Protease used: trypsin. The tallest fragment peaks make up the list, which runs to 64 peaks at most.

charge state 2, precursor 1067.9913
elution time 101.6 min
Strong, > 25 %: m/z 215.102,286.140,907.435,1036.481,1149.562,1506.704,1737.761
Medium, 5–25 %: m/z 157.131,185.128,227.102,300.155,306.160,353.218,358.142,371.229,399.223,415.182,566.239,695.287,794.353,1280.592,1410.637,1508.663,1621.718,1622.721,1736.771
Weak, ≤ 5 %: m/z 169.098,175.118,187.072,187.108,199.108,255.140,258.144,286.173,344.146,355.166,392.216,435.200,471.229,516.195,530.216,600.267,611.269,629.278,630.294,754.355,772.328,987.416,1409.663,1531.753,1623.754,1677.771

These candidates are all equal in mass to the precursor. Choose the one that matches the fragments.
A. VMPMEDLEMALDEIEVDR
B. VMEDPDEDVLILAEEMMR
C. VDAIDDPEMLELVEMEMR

It is C, VDAIDDPEMLELVEMEMR.

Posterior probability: 99%
Fragment assignments:
  175.118 y1
  306.160 y2
  435.200 y3
  566.239 y4
  695.287 y5
  794.353 y6
  907.435 y7
  1036.481 y8
  1149.562 y9
  1280.592 y10
  1409.663 y11
  1506.704 y12
  1621.718 y13
  1736.771 y14
  215.102 b2
  286.140 b3
  399.223 b4
  629.278 b6
  611.269 b6-H2O
  187.108 a2
  258.144 a3
  371.229 a4
  185.128 AI internal
  187.072 DA internal
  199.108 PE-CO internal
  227.102 PE internal
  300.155 DAI internal
  344.146 IDD internal
  358.142 PEM internal
  415.182 DAID internal
  471.229 PEML internal
  600.267 PEMLE internal
  1622.721 y13 isotope